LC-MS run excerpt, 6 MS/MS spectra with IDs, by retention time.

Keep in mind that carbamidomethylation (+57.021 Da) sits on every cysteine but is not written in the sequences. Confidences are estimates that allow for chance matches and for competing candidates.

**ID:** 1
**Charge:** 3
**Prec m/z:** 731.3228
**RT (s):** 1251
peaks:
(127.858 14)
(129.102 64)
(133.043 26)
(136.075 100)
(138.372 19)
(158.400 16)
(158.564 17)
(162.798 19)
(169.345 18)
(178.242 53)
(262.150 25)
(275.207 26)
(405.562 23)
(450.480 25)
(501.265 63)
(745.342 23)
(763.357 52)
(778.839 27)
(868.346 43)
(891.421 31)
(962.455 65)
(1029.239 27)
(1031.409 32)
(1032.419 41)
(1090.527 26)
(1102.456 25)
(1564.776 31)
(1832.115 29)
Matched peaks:
275.21 → y(2) +KK
763.36 → y(7)
891.42 → y(8) +Q
962.46 → y(9) +A
1090.53 → y(10) +Q
1032.42 → y(18)++
868.35 → b(7)
1031.41 → b(8) +Y
1102.46 → b(9) +A
129.10 → y(1)-H2O
745.34 → y(7)-H2O
133.04 → immonium C(cam)
136.08 → immonium Y
Interpretation: KETYDACYAQAQSGDNDKK
Assignment confidence: fairly confident
Formula: C90H138N26O36S | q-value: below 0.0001

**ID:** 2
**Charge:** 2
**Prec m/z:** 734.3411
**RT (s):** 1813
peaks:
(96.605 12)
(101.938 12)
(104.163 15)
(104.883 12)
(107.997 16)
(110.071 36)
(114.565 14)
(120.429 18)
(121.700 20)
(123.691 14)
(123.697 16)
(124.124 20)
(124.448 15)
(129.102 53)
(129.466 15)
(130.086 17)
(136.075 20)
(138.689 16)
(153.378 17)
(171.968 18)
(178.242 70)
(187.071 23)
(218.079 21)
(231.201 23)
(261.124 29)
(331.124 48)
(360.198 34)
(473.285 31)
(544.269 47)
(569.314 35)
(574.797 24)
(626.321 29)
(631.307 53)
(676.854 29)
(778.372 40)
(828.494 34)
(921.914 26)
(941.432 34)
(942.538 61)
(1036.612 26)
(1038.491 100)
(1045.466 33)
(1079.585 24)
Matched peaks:
544.27 → y(5)
631.31 → y(6) +S
778.37 → y(7) +F
941.43 → y(8) +Y
1038.49 → y(9) +P
129.10 → y(1)-H2O
130.09 → y(1)-NH3
331.12 → SGGE internal
136.08 → immonium Y
Interpretation: VSGGEPYFSPDANK
Assignment confidence: fairly confident
Formula: C65H94N16O23 | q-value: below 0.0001

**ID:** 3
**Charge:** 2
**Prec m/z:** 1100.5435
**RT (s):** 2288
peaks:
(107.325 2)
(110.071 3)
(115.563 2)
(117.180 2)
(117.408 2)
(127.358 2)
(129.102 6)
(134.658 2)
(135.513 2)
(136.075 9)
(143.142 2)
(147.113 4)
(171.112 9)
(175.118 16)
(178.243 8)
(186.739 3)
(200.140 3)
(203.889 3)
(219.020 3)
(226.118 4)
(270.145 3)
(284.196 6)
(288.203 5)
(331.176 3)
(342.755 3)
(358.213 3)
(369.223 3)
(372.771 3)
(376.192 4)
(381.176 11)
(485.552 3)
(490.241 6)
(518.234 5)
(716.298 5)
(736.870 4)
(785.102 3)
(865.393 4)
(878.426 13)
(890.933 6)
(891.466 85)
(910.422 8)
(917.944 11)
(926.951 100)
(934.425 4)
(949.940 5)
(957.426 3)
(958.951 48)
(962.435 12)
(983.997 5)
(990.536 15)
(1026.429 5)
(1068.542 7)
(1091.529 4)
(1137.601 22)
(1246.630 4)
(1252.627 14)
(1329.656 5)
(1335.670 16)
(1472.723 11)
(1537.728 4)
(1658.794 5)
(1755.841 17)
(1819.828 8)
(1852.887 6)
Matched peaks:
175.12 → y(1) +R
288.20 → y(2) +I
891.47 → y(8)
990.54 → y(9) +V
1137.60 → y(10) +F
1252.63 → y(11) +D
1819.83 → y(16)
910.42 → y(16)++
958.95 → y(17)++ +P
171.11 → b(2) +VA
284.20 → b(3) +L
1335.67 → y(12)-CH4SO
1472.72 → y(13)-CH4SO
1658.79 → y(15)-CH4SO
1755.84 → y(16)-CH4SO
878.43 → y(16)-CH4SO++
1852.89 → y(17)-CH4SO
926.95 → y(17)-CH4SO++
949.94 → y(17)-H2O++
1068.54 → precursor-CH4SO++
1091.53 → precursor-H2O++
381.18 → PPGE internal
518.23 → PPGEH internal
110.07 → immonium H
136.08 → immonium Y
Interpretation: VALPPGEHM[Oxidation]DFVPGSYAQIR
Assignment confidence: fairly confident
Formula: C99H150N26O29S | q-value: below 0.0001

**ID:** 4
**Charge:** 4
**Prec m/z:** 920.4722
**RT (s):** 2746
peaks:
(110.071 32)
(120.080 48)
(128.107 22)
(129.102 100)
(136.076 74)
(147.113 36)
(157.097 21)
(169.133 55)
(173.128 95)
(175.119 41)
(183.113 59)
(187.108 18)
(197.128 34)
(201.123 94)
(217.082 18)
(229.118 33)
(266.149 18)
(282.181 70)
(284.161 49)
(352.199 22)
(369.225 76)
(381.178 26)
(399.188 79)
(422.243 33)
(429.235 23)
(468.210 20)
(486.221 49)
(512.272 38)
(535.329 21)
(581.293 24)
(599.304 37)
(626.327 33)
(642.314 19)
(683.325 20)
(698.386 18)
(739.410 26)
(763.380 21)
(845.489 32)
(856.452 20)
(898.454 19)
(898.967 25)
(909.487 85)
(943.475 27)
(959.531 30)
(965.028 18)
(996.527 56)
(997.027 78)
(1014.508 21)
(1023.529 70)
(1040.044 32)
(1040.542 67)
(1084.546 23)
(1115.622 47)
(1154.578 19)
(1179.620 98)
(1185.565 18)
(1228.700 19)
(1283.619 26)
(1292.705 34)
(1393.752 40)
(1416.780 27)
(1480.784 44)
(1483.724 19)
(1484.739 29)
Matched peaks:
147.11 → y(1) +K
422.24 → y(3) +M[Oxidation]K
535.33 → y(4) +L
698.39 → y(5) +Y
909.49 → y(7) +PN
1023.53 → y(8) +N
512.27 → y(8)++
1179.62 → y(10) +GV
1292.71 → y(11) +L
1393.75 → y(12) +T
1480.78 → y(13) +S
996.53 → y(18)++
1040.04 → y(19)++ +S
201.12 → b(2) +VT
429.24 → b(4) +VE
129.10 → y(1)-H2O
845.49 → y(7)-CH4SO
959.53 → y(8)-CH4SO
1115.62 → y(10)-CH4SO
1228.70 → y(11)-CH4SO
1416.78 → y(13)-CH4SO
183.11 → b(2)-H2O
282.18 → b(3)-H2O
1483.72 → b(15)-H2O
173.13 → a(2)
157.10 → GV internal
169.13 → PV-CO internal
187.11 → SV internal
197.13 → PV internal
229.12 → VE internal
266.15 → VSP-H2O internal
284.16 → VSP internal
399.19 → PVSD internal
599.30 → PVSDIS internal
763.38 → PNYLM[Oxidation]K internal
136.08 → immonium Y
997.03 → y(18)++ iso1
1040.54 → y(19)++ iso1
1484.74 → b(15)-H2O iso1
Interpretation: VTVETGLGKIEDDGSVSPVSDISTLGVNPNYLM[Oxidation]KK
Assignment confidence: fairly confident
Formula: C159H264N40O57S | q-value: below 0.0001

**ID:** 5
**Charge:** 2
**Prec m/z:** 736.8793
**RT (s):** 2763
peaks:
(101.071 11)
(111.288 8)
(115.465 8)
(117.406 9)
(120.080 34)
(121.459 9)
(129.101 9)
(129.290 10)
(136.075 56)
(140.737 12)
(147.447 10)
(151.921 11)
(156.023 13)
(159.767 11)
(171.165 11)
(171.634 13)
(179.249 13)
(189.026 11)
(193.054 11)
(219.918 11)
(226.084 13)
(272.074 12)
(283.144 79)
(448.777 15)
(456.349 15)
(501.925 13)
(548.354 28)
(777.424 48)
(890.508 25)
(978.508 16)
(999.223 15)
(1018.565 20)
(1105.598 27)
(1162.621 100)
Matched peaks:
548.35 → y(4)
777.42 → y(6) +ND
890.51 → y(7) +I
1018.57 → y(8) +Q
1105.60 → y(9) +S
1162.62 → y(10) +G
283.14 → a(2)
101.07 → immonium Q
120.08 → immonium F
136.08 → immonium Y
Interpretation: FYGSQINDIFIR
Assignment confidence: confident
Formula: C69H101N17O19 | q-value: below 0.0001

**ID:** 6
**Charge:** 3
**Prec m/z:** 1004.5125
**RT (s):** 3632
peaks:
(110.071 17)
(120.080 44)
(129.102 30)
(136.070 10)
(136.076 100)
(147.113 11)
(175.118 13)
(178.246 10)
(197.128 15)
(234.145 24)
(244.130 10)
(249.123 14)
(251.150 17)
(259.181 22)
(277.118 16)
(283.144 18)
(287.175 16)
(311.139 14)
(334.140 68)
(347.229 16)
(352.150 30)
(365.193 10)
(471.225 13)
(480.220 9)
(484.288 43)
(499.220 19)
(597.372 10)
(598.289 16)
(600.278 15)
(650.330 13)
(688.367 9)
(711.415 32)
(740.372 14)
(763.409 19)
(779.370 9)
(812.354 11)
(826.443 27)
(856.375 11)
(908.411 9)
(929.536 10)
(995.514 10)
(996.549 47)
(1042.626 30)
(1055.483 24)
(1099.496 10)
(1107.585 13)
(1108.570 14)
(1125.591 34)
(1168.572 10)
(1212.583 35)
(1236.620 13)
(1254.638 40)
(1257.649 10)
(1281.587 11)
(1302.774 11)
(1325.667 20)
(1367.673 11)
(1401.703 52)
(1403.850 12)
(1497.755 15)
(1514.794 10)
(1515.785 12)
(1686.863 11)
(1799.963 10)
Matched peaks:
147.11 → y(1) +K
234.15 → y(2) +S
347.23 → y(3) +I
484.29 → y(4) +H
597.37 → y(5) +L
711.42 → y(6) +N
826.44 → y(7) +D
996.55 → y(9) +GL
1125.59 → y(10) +E
1254.64 → y(11) +E
1401.70 → y(12) +F
1514.79 → y(13) +L
1686.86 → y(15) +TA
1799.96 → y(16) +L
352.15 → b(3) +STY
499.22 → b(4) +F
598.29 → b(5) +V
856.38 → b(7) +EE
1099.50 → b(9) +DK
1212.58 → b(10) +I
1325.67 → b(11) +L
1497.76 → b(13) +TA
129.10 → y(1)-H2O
1107.59 → y(10)-H2O
1108.57 → y(10)-NH3
1236.62 → y(11)-H2O
334.14 → b(3)-H2O
740.37 → b(13)-H2O++
471.23 → a(4)
244.13 → DK internal
249.12 → FE-CO internal
251.15 → LH internal
277.12 → FE internal
283.14 → YF-CO internal
311.14 → YF internal
365.19 → NLH internal
480.22 → DNLH internal
110.07 → immonium H
120.08 → immonium F
136.08 → immonium Y
1515.79 → y(13) iso1
Interpretation: STYFVEEDKILTALFEEGLDNLHISK
Assignment confidence: confident
Formula: C137H211N31O45 | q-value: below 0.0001

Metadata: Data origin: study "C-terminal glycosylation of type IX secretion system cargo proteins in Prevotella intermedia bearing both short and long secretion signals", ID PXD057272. Sample source (organism): Prevotella intermedia ATCC 25611 = DSM 20706. Recorded for this sample: strain: ATCC 25611; medium: brain-heart infusion and tryptic soy broth with hemin, vitamin K and cysteine; time: 24 h growth. The digesting enzyme was trypsin. For these measurements the instrument was Orbitrap Fusion Lumos.